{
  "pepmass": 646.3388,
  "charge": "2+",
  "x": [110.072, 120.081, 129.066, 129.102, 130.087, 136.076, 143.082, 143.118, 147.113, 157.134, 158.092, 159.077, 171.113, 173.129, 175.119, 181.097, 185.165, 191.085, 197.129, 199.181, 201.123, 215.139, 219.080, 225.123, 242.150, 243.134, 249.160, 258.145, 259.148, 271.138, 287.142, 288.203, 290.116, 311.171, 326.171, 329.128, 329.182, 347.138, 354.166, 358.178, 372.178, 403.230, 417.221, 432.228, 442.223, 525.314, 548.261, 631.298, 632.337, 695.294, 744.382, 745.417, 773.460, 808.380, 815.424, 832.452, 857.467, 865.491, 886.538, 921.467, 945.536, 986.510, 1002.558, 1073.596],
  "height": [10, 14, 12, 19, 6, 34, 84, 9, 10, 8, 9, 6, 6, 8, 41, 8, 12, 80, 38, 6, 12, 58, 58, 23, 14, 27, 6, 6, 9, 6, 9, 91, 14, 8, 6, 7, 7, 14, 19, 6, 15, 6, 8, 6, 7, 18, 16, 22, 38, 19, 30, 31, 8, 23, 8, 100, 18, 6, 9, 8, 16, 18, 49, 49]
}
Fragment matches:
129.066,AG internal
143.118,GL-CO internal
158.092,y1-NH3
171.113,GL internal
173.129,LS-CO internal
175.119,y1
191.085,a2
197.129,LT-H2O internal
201.123,LS internal
215.139,LT internal
219.080,b2
242.150,AGL internal
258.145,GLS internal
288.203,y2
290.116,b3
329.128,b4-H2O
329.182,AGLS internal
347.138,b4
403.230,y3
632.337,y5
745.417,y6
815.424,y7-NH3
832.452,y7
945.536,y8
1002.558,y9
1073.596,y10
Peptide: SMAGLSLTQDLR, 0.99
Mods: none; Chemical formula: C53H94N16O19S; Calculated monoisotopic mass: 1290.6602 Da; Intensity explained: 58%; Bonds covered: 9 of 11; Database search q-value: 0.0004; Observed mass: 1290.663 Da

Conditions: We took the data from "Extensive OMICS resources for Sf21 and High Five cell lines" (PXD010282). Organisms in this study: Spodoptera frugiperda and Trichoplusia ni. Recorded for this sample: strain: Sf21; material: cells; extract: tryptic peptides, high pH reversed-phase prefractionated; method: MaxQuant Andromeda peak list, HCD FTMS. Digestion of the proteins employed trypsin. Processing: isotope clusters collapsed and converted to charge 1; other peaks left as measured.